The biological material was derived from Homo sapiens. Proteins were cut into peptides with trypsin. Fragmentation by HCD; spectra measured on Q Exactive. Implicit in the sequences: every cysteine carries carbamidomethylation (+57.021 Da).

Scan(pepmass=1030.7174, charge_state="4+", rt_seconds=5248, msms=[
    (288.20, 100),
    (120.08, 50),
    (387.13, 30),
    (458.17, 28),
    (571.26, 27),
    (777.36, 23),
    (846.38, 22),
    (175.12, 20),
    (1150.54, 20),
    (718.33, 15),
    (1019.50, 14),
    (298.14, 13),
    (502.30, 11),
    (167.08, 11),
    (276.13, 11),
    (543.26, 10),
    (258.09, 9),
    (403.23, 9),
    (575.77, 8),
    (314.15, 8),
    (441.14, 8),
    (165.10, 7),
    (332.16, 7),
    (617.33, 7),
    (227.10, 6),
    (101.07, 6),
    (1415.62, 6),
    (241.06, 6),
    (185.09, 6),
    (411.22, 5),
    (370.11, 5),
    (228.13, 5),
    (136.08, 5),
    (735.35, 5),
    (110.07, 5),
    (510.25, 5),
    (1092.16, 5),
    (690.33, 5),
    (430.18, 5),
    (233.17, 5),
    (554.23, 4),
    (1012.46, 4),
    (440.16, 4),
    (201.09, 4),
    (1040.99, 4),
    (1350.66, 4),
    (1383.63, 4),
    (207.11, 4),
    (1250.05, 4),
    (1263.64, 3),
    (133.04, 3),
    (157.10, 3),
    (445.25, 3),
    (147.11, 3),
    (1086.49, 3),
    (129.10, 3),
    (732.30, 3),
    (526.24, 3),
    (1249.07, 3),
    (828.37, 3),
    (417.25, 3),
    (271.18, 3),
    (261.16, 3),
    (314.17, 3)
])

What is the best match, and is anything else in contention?
CPEALFQPSFLGM(ox)ESCGIHETTFNSIMK(gg)CDVDIR [0.99]

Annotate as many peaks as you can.
y2 288.20
imm(F) 120.08
b3 387.13
b4 458.17
b5 571.26
y6 777.36
b7 846.38
y1 175.12
y8 1150.54
b6 718.33
y7 1019.50
internal-PEA 298.14
y4 502.30
internal-PS-H2O 167.08
internal-FQ 276.13
a5 543.26
b2 258.09
y3 403.23
y8²⁺ 575.77
internal-PSF-H2O 314.15
internal-PSF 332.16
y5 617.33
internal-PE 227.10
imm(Q) 101.07
y23²⁺ 1415.62
internal-PS 185.09
internal-PEAL 411.22
imm(H) 110.07
y7²⁺ 510.25
y27³⁺ 1092.16
a6 690.33
a4 430.18
internal-LF-CO 233.17
b9-H2O 1012.46
b4-H2O 440.16
internal-EA 201.09
y10 1350.66
y23-CH4SO²⁺ 1383.63
a1 133.04
internal-PS-CO 157.10
internal-PSFL 445.25
y20²⁺ 1249.07
b7-H2O 828.37
y2-NH3 271.18
internal-LF 261.16
internal-EAL 314.17

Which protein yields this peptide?
Actin, cytoplasmic 2 (ACTG1, P63261), residues 257 to 290 (shared; other genes: 1).

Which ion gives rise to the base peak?
m/z: 288.20 | Ion: y2 | Description: the last 2 residues (IR), charge 1+

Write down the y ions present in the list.
y1, y2, y3, y4, y5, y6, y7, y8, y10, y20, y23 and y27.